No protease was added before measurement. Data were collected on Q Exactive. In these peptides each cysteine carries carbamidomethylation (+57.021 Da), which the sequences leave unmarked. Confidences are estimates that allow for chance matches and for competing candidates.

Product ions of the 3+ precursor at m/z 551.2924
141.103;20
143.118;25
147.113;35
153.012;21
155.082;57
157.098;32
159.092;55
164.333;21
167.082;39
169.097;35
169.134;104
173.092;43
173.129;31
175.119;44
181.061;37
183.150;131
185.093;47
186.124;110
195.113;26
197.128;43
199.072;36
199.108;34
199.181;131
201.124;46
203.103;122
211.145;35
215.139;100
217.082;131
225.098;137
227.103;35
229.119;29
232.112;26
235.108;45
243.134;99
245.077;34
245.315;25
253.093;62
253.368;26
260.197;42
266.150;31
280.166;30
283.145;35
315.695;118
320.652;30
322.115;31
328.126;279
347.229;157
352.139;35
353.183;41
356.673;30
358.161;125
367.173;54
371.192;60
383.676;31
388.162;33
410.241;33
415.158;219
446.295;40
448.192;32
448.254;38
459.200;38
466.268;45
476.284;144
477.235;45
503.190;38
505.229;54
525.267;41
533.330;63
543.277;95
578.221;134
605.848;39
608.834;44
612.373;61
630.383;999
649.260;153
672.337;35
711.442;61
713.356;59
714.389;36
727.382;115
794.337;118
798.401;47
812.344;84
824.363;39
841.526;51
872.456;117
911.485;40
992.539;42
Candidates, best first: {"LEDFYGSPIPSVSLK": "99%"}
Chemical formula: C77H118N16O24
Calculated monoisotopic mass: 1650.8505 Da
Mass error: +3.0 ppm
Bond coverage: 10 of 14
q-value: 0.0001
Organism: Mus musculus
Measured neutral mass: 1650.855 Da
Stretches of unproven order: L1-E2, Y5-S7, P8-I9
Fragment ions:
y1: 147.113
y2: 260.197
y3: 347.229
y4: 446.295
y5: 533.330
y6: 630.383
y6++: 315.695
b2: 243.134
b3: 358.161
b4: 505.229
b7: 812.344
y6-H2O: 612.373
b7-H2O: 794.337
a2: 215.139
a4: 477.235
int(PSVS): 371.192